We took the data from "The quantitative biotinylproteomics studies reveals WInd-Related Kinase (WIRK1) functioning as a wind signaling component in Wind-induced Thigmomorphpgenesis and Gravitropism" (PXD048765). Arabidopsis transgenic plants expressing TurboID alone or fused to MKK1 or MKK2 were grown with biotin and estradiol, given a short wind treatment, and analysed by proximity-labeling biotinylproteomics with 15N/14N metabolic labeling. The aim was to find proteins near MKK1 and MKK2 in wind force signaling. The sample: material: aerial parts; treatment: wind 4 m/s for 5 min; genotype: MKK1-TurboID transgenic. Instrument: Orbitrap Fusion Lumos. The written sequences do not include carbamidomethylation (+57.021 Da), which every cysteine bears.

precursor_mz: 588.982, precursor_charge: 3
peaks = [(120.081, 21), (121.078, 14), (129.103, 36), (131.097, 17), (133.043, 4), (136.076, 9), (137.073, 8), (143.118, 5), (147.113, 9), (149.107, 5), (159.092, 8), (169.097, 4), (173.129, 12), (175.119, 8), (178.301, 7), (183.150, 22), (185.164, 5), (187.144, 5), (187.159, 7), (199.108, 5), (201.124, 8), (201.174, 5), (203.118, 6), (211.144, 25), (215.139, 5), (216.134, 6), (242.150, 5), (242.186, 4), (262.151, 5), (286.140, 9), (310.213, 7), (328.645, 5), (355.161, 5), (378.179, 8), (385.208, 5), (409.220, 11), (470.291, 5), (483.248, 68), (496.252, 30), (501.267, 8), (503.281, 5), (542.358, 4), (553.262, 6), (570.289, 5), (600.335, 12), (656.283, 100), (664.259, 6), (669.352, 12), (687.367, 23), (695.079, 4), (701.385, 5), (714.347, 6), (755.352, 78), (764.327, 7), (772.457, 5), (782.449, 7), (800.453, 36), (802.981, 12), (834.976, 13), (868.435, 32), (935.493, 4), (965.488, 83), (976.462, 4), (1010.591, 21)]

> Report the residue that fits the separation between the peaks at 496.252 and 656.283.
The gap comes to 160.031. The residue that fits is cysteine (C) with carbamidomethylation, residue mass 160.031.

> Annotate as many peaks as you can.
175.119 (y1 +R); 262.151 (y2 +S); 409.220 (y3 +F); 496.252 (y4 +S); 656.283 (y5 +C); 328.645 (y5++); 755.352 (y6 +V); 378.179 (y6++); 868.435 (y7 +L); 965.488 (y8 +P); 483.248 (y8++); 216.134 (b2 +SK); 501.267 (b5 +DGL); 600.335 (b6 +V); 687.367 (b7 +S); 800.453 (b8 +L); 1010.591 (b10 +PL); 199.108 (b2-NH3); 669.352 (b7-H2O); 782.449 (b8-H2O); 772.457 (a8); 173.129 (internal SL-CO); 183.150 (internal LP-CO); 201.124 (internal SL); 211.144 (internal LP); 286.140 (internal DGL); 310.213 (internal PLV); 385.208 (internal DGLV); 120.081 (imm(F)); 133.043 (imm(C(cam)))

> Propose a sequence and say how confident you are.
SKDGLVSLPLVCSFSR
Confidence: 99%
Next best: none

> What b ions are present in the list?
b2, b5, b6, b7, b8 and b10.

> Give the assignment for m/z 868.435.
m/z 868.435, ion y7, the last 7 residues (LVCSFSR), charge 1+.